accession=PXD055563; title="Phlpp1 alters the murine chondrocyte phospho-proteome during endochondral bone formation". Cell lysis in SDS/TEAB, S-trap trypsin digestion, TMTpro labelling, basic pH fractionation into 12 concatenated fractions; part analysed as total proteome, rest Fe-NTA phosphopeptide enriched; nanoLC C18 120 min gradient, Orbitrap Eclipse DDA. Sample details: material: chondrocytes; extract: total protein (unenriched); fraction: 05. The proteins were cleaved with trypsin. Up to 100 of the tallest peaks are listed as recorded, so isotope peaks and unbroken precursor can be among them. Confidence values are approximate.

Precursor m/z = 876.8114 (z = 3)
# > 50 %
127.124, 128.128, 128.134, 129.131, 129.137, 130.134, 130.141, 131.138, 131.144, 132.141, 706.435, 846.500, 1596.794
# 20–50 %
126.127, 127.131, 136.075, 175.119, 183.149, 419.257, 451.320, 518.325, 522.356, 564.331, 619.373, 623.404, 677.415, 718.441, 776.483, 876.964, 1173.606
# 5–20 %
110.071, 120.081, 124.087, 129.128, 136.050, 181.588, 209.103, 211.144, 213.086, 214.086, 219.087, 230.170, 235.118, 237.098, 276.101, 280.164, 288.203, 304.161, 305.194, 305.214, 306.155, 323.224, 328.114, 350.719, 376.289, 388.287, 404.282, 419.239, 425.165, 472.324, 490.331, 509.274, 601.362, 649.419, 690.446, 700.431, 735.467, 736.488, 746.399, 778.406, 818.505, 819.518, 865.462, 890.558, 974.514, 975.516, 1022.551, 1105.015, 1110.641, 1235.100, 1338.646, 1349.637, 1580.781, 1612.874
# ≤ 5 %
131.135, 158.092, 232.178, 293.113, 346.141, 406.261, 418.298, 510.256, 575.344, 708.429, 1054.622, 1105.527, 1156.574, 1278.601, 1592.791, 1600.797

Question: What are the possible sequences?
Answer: (tmtpro)-NVTVQPDDPISFM(ox)QLTAK(tmtpro)
Confidence: very strong

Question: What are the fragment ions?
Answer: 451.320: y1, 522.356: y2, 623.404: y3, 736.488: y4, 419.257: b1, 518.325: b2, 619.373: b3, 718.441: b4, 846.500: b5, 1173.606: b8, 601.362: b3-H2O, 700.431: b4-H2O, 1156.574: b8-NH3, 490.331: a2, 690.446: a4, 818.505: a5, 328.114: int PDD, 425.165: int PDDP, 120.081: imm. F, 305.214: whole tag, 126.127: reporter, 127.124: reporter, 127.131: reporter, 128.128: reporter, 128.134: reporter, 129.128: reporter, 129.131: reporter, 129.137: reporter, 130.134: reporter, 130.141: reporter, 131.135: reporter, 131.138: reporter, 131.144: reporter, 132.141: reporter
Likely interfering peptide: (tmtpro)-TTGIVM(ox)DSGDGVTHTVPIYEGYALPHAILR/4 at m/z 876.71, with 175.119: y1, 288.203: y2, 472.324: y4, 564.331: b3, 677.415: b4, 706.435: y6, 776.483: b5, 819.518: y7, 890.558: y8, 1110.641: y10, 1612.874: y14